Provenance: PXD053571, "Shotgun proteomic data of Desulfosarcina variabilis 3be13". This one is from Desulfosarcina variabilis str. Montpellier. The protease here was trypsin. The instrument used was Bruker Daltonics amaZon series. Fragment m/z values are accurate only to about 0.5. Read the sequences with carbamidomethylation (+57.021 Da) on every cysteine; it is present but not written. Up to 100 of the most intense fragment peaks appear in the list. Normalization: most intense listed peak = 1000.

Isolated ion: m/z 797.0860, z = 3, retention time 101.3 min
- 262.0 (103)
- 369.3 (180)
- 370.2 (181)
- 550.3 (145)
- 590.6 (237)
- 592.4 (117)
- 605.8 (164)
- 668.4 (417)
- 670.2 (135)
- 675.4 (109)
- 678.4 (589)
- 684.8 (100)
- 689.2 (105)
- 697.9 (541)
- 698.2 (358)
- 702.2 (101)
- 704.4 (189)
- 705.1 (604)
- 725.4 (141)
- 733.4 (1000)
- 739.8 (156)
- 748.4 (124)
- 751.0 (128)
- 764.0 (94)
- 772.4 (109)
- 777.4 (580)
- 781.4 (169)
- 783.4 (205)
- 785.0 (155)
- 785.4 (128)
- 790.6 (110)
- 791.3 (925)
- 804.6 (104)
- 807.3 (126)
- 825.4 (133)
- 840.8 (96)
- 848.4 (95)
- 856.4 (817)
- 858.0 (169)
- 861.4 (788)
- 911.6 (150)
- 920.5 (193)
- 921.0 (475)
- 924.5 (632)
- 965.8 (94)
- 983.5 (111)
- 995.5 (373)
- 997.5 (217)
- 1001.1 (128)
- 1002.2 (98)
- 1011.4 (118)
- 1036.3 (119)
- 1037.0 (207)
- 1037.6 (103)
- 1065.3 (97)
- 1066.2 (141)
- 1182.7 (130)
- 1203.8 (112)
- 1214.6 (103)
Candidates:
* IVRPSDDKAPESVAFVQCAGSR - confident, 99%
PTMs: only the fixed ones
Calculated mass: 2388.1856 Da
Mass error: +21.2 ppm
Matched intensity: 57%
Backbone bonds with an ion: 11 of 21
Source protein: Heterodisulfide reductase subunit A (DSCO28_47920, A0A5K7ZVP1)
Residues whose order the peaks leave open: I1-R3, P4-D6, P10-V13, C18-A19, G20-R22
Fragment matches: b(3) = 369.3; y(5) = 550.3; b(6) = 668.4; y(6) = 678.4; b(13)^2 = 697.9; y(13)^2 = 704.4; b(14)^2 = 733.4; y(7) = 777.4; b(7) = 783.4; prec-H2O^3 = 791.3; b(16)^2 = 856.4; y(16)^2 = 861.4; b(8) = 911.6; b(17)^2 = 921.0; y(8) = 924.5; y(9) = 995.5; b(19)^2 = 1036.3